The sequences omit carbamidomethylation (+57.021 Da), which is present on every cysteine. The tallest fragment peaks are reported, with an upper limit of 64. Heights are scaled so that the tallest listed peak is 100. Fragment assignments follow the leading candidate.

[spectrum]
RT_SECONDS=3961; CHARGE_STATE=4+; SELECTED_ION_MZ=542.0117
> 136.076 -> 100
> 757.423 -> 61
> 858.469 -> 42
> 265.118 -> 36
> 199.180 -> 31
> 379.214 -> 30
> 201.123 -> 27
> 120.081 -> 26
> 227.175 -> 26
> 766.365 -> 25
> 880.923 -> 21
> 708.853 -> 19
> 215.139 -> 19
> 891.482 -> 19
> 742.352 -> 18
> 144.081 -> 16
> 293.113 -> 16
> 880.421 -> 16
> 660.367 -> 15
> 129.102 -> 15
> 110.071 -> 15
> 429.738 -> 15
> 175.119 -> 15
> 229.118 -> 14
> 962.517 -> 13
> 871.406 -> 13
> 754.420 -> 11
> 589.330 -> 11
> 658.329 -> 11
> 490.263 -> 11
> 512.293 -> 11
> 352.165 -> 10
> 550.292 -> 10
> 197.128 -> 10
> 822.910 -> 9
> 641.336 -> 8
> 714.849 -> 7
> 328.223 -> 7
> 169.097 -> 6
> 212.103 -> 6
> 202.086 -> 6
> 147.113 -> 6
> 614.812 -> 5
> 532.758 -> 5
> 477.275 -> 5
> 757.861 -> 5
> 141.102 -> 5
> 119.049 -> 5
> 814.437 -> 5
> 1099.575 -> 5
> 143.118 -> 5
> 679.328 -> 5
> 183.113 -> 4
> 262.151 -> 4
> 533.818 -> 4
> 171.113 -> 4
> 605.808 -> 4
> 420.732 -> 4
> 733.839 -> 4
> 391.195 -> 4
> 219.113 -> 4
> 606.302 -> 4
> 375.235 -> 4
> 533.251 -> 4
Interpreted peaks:
* 175.119 = y1 +R
* 262.151 = y2 +S
* 375.235 = y3 +I
* 512.293 = y4 +H
* 641.336 = y5 +E
* 754.420 = y6 +L
* 891.482 = y7 +H
* 962.517 = y8 +A
* 1099.575 = y9 +H
* 550.292 = y9 2+
* 614.812 = y10 2+ +E
* 658.329 = y11 2+ +S
* 708.853 = y12 2+ +T
* 766.365 = y13 2+ +D
* 822.910 = y14 2+ +L
* 880.421 = y15 2+ +D
* 293.113 = b2 +YE
* 605.808 = y10-H2O 2+
* 606.302 = y10-NH3 2+
* 265.118 = a2
* 183.113 = IS-H2O internal
* 201.123 = IS internal
* 229.118 = ID internal
* 110.071 = imm H
* 136.076 = imm Y
* 880.923 = y15 2+ 13C
Call: YEIDLDTSEHAHLEHISR - near certain, 99%
Mods: none
Chemical formula: C93H141N27O33
Calculated monoisotopic mass: 2164.0185 Da
Cleavages seen: 16 of 17
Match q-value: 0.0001
Residues whose order the peaks leave open: Y1-E2

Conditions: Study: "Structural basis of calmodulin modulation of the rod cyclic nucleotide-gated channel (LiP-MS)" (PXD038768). Sampled organism(s): Bos taurus. The sample: material: rod outer segment membranes. The protease used was trypsin. Fragmentation was carried out by HCD, with Orbitrap Exploris 480 as the instrument.